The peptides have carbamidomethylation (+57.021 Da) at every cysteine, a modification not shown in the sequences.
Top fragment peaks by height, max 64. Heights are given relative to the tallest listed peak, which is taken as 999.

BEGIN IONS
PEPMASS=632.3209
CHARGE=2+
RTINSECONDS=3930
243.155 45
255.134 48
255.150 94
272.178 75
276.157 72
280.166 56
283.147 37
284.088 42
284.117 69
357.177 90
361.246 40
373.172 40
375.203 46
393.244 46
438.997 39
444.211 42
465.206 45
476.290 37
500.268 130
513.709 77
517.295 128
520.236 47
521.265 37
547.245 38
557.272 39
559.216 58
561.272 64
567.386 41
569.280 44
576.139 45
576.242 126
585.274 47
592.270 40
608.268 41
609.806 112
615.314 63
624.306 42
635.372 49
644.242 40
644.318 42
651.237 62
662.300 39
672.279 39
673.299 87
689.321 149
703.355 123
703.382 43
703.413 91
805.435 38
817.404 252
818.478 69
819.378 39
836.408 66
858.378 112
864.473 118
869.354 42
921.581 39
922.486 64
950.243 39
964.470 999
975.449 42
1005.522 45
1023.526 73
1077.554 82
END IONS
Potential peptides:
* WIFNADQIEK (very high)
Molecular formula: C59H86N14O17 | Calculated monoisotopic mass: 1262.6295 Da | Error: -1.8 ppm | Explained intensity: 43% | Bonds covered: 6 of 9 | Measured neutral mass: 1262.627 Da | Order not shown by the fragments: A5-D6, Q7-I8, E9-K10
Assignments:
- a2, 272.18
- y2, 276.16
- int. DQI, 357.18
- int. IFN, 375.20
- y4-NH3, 500.27
- y4, 517.30
- b4, 561.27
- y6, 703.36
- y7, 817.40
- b7-NH3, 858.38
- y8, 964.47
- y9, 1077.55

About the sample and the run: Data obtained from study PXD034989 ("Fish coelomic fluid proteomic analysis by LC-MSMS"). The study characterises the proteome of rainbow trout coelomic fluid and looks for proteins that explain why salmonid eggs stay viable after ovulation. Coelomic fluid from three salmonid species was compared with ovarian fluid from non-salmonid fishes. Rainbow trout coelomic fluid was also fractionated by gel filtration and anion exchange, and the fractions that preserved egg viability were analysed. Proteins were subjected to digestion with trypsin. Instrument of acquisition: timsTOF Pro.